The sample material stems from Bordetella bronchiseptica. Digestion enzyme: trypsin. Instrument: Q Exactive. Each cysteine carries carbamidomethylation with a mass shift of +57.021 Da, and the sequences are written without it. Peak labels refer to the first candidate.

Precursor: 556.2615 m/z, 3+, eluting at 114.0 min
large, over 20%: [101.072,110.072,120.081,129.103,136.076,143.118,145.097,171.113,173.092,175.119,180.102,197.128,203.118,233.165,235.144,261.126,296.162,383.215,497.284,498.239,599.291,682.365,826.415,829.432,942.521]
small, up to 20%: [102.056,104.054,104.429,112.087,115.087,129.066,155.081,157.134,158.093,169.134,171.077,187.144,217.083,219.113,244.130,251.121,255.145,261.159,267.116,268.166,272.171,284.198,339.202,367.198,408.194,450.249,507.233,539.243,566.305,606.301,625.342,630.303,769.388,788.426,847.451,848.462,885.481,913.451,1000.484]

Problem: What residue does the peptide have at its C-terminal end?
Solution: Arginine (R)

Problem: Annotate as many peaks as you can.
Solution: 175.119 -> y1 +R; 383.215 -> y3 +AH; 498.239 -> y4 +D; 599.291 -> y5 +T; 769.388 -> y7 +GL; 826.415 -> y8 +G; 913.451 -> y9 +S; 1000.484 -> y10 +S; 630.303 -> y12^2+ +MQ; 261.126 -> b2 +LM[Oxidation]; 408.194 -> b3 +F; 539.243 -> b4 +M; 158.093 -> y1-17; 197.128 -> b2-64; 101.072 -> Imm-Q; 104.054 -> Imm-M; 110.072 -> Imm-H; 112.087 -> Imm-R-17; 120.081 -> Imm-F

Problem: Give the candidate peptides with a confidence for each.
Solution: LM[Oxidation]FMQSSGGLTDAHR
Estimated probability: 99%
Apparently also in the isolation window: AVLFGQPGAPR/2 at m/z 556.81, with 171.113 -> b2; 272.171 -> y2; 284.198 -> b3; 497.284 -> y5; 625.342 -> y6; 682.365 -> y7; 829.432 -> y8; 942.521 -> y9